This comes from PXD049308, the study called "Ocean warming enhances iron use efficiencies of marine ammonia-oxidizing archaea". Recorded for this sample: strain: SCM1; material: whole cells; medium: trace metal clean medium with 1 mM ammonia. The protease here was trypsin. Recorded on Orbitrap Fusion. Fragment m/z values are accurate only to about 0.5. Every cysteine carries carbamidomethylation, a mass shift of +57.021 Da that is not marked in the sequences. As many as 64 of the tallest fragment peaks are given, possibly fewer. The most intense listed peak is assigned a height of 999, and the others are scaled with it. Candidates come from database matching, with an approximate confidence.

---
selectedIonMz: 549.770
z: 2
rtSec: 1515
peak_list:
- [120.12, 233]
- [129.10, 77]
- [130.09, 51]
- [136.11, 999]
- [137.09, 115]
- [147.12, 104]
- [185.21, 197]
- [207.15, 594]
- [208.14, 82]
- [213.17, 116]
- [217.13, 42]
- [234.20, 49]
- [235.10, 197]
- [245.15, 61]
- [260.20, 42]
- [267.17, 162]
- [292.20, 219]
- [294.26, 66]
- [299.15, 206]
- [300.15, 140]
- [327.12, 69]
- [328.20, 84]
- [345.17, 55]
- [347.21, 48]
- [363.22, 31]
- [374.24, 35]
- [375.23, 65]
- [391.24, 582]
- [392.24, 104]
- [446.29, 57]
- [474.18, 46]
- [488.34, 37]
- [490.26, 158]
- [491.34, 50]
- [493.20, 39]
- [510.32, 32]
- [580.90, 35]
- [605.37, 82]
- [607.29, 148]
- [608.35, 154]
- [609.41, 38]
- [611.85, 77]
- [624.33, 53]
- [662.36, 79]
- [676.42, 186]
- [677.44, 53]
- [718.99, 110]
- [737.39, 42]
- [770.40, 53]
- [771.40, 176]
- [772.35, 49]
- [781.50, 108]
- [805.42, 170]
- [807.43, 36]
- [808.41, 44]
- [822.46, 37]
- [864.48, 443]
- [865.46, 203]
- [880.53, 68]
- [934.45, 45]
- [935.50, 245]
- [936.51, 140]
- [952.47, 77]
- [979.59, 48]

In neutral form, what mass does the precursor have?
1097.525 Da, the result of (m/z minus 1.00728) times 2.

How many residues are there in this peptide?
10 residues long.

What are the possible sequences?
YAGMADVPFK
ID confidence: almost certain, 99%
Not ruled out: n/a

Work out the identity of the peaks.
120.12 (immonium F), 129.10 (y1-H2O), 147.12 (y1), 207.15 (a2), 217.13 (b2-H2O), 235.10 (b2), 292.20 (b3), 294.26 (y2), 374.24 (y3-NH3), 391.24 (y3), 392.24 (y3 13C), 490.26 (y4), 491.34 (y4 13C), 605.37 (y5), 676.42 (y6), 677.44 (y6 13C), 805.42 (b8), 807.43 (y7), 864.48 (y8), 865.46 (y8 13C), 934.45 (b9-H2O), 935.50 (y9), 936.51 (y9 13C), 952.47 (b9)

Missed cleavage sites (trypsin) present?
Missed sites: 0.